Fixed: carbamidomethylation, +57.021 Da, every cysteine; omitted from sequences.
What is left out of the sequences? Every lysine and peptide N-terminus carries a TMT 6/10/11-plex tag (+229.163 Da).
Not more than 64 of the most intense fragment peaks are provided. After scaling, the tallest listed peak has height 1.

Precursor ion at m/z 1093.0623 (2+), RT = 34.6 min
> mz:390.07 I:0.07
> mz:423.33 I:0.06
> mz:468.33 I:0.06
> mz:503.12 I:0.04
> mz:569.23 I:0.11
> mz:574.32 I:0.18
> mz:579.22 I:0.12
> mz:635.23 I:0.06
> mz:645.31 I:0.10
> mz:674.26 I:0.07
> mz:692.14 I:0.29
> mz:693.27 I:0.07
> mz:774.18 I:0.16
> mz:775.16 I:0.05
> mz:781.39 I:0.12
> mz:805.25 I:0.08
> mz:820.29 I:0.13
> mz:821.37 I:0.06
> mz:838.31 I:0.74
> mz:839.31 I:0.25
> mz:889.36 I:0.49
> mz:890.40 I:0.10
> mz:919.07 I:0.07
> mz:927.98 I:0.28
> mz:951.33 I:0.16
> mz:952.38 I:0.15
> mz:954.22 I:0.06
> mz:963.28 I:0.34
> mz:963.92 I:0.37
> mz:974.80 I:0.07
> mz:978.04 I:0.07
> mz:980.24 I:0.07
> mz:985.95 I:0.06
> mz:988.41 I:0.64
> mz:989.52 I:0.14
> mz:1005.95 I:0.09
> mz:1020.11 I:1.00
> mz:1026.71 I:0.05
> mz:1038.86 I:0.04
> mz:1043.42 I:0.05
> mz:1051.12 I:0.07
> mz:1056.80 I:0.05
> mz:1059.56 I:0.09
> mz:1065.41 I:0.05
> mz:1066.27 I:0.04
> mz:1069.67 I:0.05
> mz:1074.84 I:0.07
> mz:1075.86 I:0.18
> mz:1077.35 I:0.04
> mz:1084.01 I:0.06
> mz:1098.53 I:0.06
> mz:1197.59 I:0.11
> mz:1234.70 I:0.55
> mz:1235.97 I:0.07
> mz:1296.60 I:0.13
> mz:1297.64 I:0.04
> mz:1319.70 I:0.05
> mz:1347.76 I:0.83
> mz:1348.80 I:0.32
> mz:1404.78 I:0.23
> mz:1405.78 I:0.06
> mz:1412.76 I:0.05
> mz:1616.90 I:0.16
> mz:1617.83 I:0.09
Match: CLAAEDVVFIGPDTHAIQ
Estimated confidence: firm
Alternative assignments: -
Modified residues: only the fixed ones | Theoretical neutral mass: 2184.1088 Da | Bonds covered: 16 of 17 | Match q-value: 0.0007 | Source protein: Propionyl-CoA carboxylase alpha chain, mitochondrial (PCCA, P05165) | Precursor neutral mass: 2184.110 Da | Order taken from the database: P12-D13
Fragment assignments: 1020.11 = b17(2+), 1347.76 = b10, 838.31 = y8, 988.41 = b7, 1234.70 = b9, 889.36 = b6, 963.92 = b16(2+), 1348.80 = b10 isotope, 927.98 = b15(2+), 839.31 = y8 isotope, 1404.78 = b11, 574.32 = b3, 1616.90 = b13, 951.33 = y9, 774.18 = b5, 989.52 = b7 isotope, 1296.60 = y12, 820.29 = y8-H2O, 781.39 = y7, 1197.59 = y11, 569.23 = y5, 645.31 = b4, 890.40 = b6 isotope, 1617.83 = b13 isotope, 1059.56 = a8, 390.07 = b1, 1098.53 = y10, 1405.78 = b11 isotope, 468.33 = y4, 1084.01 = parent-H2O(2+), 1319.70 = a10, 775.16 = b5 isotope, 1069.67 = b8-H2O, 503.12 = b2, 1297.64 = y12 isotope

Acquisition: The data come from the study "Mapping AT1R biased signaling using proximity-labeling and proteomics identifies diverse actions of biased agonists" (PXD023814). The specimen is from Homo sapiens. The sample: material: cells (streptavidin-enriched proximity-labeled proteins); genotype: doxycycline-inducible AT1R-APEX overexpression; extract: biotin-streptavidin enrichment; method: TMT multiplexed labeling, Orbitrap. The peptides come from proteins digested with trypsin. MS/MS fragmentation: CID. Fragment tolerance: 0.5 m/z.